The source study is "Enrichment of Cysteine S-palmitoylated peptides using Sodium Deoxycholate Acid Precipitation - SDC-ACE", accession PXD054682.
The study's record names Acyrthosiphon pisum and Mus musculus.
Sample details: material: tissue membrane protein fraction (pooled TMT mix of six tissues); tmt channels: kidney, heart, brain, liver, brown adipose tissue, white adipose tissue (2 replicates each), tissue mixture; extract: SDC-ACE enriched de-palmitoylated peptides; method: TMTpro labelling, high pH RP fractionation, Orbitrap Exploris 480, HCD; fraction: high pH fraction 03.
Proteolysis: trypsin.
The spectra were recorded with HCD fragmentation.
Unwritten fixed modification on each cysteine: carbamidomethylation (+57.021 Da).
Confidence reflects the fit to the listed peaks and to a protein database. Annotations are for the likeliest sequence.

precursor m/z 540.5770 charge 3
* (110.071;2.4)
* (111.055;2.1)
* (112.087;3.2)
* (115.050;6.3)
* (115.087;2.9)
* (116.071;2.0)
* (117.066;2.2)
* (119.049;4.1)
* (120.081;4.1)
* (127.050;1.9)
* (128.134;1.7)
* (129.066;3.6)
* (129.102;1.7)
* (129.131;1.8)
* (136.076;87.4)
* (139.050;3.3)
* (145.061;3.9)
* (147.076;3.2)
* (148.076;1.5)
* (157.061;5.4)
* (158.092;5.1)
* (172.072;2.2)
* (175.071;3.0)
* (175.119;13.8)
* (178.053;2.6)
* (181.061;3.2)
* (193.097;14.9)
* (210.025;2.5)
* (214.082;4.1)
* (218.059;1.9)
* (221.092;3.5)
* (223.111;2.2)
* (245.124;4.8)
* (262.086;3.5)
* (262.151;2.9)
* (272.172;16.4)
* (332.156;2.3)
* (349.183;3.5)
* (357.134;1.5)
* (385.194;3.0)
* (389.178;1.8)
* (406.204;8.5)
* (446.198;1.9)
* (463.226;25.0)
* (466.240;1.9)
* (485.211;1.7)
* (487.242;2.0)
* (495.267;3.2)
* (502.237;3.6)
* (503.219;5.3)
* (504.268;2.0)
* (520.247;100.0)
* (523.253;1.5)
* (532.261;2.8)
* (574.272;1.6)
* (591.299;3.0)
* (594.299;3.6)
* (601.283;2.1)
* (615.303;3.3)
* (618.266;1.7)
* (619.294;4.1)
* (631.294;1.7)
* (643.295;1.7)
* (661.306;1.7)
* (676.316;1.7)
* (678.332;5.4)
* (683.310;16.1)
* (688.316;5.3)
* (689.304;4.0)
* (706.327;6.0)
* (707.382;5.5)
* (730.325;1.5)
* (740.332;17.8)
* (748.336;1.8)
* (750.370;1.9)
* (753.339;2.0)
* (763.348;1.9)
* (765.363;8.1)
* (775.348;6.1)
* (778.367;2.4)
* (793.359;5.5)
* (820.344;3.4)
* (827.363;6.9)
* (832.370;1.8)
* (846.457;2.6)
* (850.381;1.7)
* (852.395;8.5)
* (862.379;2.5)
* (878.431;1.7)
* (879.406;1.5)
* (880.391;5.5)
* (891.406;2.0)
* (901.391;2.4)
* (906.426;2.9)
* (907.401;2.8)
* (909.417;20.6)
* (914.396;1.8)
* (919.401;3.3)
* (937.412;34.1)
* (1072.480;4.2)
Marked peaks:
- imm R-NH3, 112.087
- b2, 115.050
- int. SG-CO, 117.066
- imm F, 120.081
- int. SG-H2O, 127.050
- imm Y, 136.076
- int. SG, 145.061
- int. SS-CO, 147.076
- int. SS-H2O, 157.061
- y1-NH3, 158.092
- b3, 172.072
- int. SS, 175.071
- y1, 175.119
- int. GY-CO, 193.097
- int. GY, 221.092
- y5-H2O 2+, 223.111
- y2-NH3, 245.124
- y2, 262.151
- y3-NH3, 332.156
- y3, 349.183
- b5, 385.194
- y4-NH3, 389.178
- y4, 406.204
- y5-NH3, 446.198
- y5, 463.226
- y6-H2O, 502.237
- y6-NH3, 503.219
- a6, 504.268
- y6, 520.247
- b6, 532.261
- a7, 591.299
- b7-H2O, 601.283
- y13 2+, 618.266
- b7, 619.294
- a8, 678.332
- y7, 683.310
- b8-H2O, 688.316
- b8-NH3, 689.304
- b8, 706.327
- y8, 740.332
- y16 2+, 753.339
- a9, 765.363
- b9-H2O, 775.348
- b9, 793.359
- y9, 827.363
- a10, 852.395
- b10-H2O, 862.379
- b10, 880.391
- a11, 909.417
- y10, 914.396
- b11-H2O, 919.401
- b11, 937.412
Rank 1: GGGGRFSSSSGYGGGSSR, 99%
PTMs: none
Elemental formula: C64H98N24O26
Theoretical neutral mass: 1618.7084 Da
Matched intensity: 79%
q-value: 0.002
Source protein: Keratin, type I cytoskeletal 9 (KRT9, P35527)
Taxon: Homo sapiens
Observed mass: 1618.709 Da
Peptide ends: one end was not made by the enzyme